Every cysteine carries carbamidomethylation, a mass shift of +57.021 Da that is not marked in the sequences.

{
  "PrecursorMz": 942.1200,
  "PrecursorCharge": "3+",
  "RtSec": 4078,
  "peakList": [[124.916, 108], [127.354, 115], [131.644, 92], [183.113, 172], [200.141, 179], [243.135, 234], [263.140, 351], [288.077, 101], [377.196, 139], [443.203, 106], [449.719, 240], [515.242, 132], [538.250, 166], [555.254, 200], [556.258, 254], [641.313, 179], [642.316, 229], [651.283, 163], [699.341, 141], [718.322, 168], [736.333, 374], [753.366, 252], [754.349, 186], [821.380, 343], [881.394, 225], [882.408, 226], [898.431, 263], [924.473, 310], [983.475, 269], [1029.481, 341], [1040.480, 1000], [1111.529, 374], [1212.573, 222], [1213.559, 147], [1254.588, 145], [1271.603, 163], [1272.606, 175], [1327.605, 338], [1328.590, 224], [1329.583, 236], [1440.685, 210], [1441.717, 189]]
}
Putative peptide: QVEVDGAQAMLEILDTAGTEQFTAMR
Match confidence: 0.99
Modifications: none
Calculated monoisotopic mass: 2823.3419 Da
Mass error: -1.3 ppm
Intensity explained: 57%
Backbone bonds with an ion: 13 of 25
Precursor neutral mass: 2823.338 Da
Assigned peaks:
200.141 → a2
243.135 → int(LE)
377.196 → y3
556.258 → y10++
699.341 → b7
736.333 → y6-NH3
753.366 → y6
881.394 → b9-NH3
882.408 → y7
898.431 → b9
983.475 → y8
1029.481 → b10
1040.480 → y9
1111.529 → y10
1212.573 → y11
1254.588 → b12-NH3
1271.603 → b12
1272.606 → b12 iso1
1327.605 → y12
1440.685 → y13

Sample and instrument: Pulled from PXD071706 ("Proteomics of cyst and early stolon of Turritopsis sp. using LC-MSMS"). Recorded for this sample: organism: Turritopsis sp; material: early stolon; treatment: mechanical injury. Peptides were produced with trypsin as the protease. The measurements used LTQ Orbitrap as the mass spectrometer and HCD for fragmentation.